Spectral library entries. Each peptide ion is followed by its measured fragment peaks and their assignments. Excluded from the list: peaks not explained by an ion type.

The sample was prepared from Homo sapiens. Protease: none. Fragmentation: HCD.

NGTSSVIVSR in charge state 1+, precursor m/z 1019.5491
[112.087 4] [immonium R-NH3]
[157.108 2] [y1-H2O]
[175.119 38] [y1]
[213.160 3] [internal VI]
[245.124 11] [a3]
[256.130 3] [internal SSV-H2O]
[262.151 9] [y2]
[273.119 5] [b3]
[274.139 3] [internal SSV]
[300.192 4] [internal SVI]
[360.152 4] [b4]
[361.220 7] [y3]
[387.225 4] [internal SSVI]
[429.172 10] [b5-H2O]
[430.155 4] [b5-NH3]
[447.185 5] [b5]
[474.301 8] [y4]
[518.255 7] [a6]
[528.242 28] [b6-H2O]
[529.225 12] [b6-NH3]
[546.253 14] [b6]
[573.372 6] [y5]
[631.345 4] [a7]
[641.326 11] [b7-H2O]
[642.303 7] [b7-NH3]
[659.335 12] [b7]
[660.405 6] [y6]
[730.413 3] [y7-NH3]
[740.389 6] [b8-H2O]
[741.378 3] [b8-NH3]
[747.436 6] [y7]
[758.408 5] [b8]
[848.490 2] [y8]
[905.498 3] [y9]
[1001.539 82] [precursor-H2O]
[1002.522 100] [precursor-NH3]
Match probability: 99%